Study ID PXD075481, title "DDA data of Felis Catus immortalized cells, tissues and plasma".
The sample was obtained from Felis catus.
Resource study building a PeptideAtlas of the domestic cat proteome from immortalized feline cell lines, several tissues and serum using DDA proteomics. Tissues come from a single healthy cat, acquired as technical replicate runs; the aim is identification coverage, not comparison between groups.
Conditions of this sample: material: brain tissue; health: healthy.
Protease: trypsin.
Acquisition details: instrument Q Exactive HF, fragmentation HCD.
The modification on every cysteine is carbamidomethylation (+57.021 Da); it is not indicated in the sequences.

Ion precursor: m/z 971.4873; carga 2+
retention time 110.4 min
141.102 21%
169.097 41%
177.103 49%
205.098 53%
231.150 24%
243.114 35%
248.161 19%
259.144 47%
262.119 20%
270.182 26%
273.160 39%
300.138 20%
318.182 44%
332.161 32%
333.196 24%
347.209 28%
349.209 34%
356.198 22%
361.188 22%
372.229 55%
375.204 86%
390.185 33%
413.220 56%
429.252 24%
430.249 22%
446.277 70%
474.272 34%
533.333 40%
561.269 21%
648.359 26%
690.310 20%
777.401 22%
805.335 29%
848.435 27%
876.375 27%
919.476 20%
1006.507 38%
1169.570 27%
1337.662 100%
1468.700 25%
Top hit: GFLGVMPAYSAAEDALTTK
Probability correct: 0.99
Molecular formula: C87H136N20O28S; Cleavages seen: 14 of 18; Protein match: Ketimine reductase mu-crystallin (CRYM, A0ABI7YTM2); Organism: Felis catus
Explained peaks:
141.102 21% internal PA-CO
169.097 41% internal PA
177.103 49% a2
205.098 53% b2
231.150 24% ?
243.114 35% ?
248.161 19% y2
259.144 47% ?
262.119 20% ?
270.182 26% internal LGV
273.160 39% ?
300.138 20% internal MPA
318.182 44% b3
332.161 32% internal PAY
333.196 24% ?
347.209 28% a4
349.209 34% y3
356.198 22% ?
361.188 22% ?
372.229 55% ?
375.204 86% b4
390.185 33% ?
413.220 56% ?
429.252 24% ?
430.249 22% ?
446.277 70% a5
474.272 34% b5
533.333 40% y5
561.269 21% internal PAYSAA
648.359 26% y6
690.310 20% ?
777.401 22% y7
805.335 29% ?
848.435 27% y8
876.375 27% ?
919.476 20% y9
1006.507 38% y10
1169.570 27% y11
1337.662 100% y13
1468.700 25% y14